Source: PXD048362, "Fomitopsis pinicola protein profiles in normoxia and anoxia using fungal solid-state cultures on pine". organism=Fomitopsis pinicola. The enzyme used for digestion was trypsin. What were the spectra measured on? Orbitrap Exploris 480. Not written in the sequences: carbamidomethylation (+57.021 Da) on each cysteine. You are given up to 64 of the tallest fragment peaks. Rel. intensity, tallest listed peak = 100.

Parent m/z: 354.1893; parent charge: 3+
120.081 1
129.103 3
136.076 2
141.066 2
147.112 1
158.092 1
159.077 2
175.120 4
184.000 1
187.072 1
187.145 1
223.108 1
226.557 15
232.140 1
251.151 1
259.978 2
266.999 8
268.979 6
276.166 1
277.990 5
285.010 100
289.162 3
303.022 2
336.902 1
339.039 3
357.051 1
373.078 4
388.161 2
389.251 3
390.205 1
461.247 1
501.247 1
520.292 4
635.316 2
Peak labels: 136.08 imm(Y), 158.09 y1-17, 175.12 y1, 223.11 a2, 232.14 y2, 289.16 y3, 388.16 b3, 390.21 y4, 461.25 y5, 501.25 b4
Sequence: SYHLVATGGR
Estimated probability: 0.90
Runners-up: n/a
PTMs: none; Backbone bonds with an ion: 7 of 9; From protein: WD40 repeat-like protein (FOMPIDRAFT_1128548, S8F721); Residues: 320-329